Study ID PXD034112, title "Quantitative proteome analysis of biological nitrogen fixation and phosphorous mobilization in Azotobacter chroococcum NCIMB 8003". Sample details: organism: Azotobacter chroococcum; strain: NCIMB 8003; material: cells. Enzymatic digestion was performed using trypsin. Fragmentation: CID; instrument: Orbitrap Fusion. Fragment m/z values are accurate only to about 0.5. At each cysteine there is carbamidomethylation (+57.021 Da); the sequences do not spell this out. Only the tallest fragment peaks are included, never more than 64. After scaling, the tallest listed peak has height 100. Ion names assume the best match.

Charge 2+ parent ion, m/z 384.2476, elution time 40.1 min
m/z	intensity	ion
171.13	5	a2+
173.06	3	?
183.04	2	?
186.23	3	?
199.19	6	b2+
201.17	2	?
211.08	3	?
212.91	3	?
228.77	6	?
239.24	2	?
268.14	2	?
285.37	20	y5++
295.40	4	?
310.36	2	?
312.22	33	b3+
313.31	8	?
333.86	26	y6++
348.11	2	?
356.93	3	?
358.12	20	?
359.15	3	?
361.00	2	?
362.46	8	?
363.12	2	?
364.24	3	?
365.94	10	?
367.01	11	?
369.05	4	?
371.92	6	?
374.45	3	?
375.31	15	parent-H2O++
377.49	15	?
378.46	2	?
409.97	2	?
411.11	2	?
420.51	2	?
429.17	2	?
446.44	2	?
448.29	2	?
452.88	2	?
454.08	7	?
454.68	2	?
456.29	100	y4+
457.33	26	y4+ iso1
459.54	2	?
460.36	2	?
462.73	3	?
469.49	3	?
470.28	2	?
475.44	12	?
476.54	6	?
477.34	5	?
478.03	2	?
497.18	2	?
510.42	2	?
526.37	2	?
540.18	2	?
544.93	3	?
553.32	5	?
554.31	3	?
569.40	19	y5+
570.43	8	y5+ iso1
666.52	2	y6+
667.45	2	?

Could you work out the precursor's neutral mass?
Taking the proton mass 1.00728 off the m/z and then multiplying by 2 gives 766.481 Da.

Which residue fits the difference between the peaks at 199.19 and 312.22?
A difference of 113.03 is observed; it matches leucine or isoleucine (L/I), residue mass 113.08.

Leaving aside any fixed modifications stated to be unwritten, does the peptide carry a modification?
None.

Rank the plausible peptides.
- TPIPALR, very likely, 90%

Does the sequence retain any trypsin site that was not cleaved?
No, none.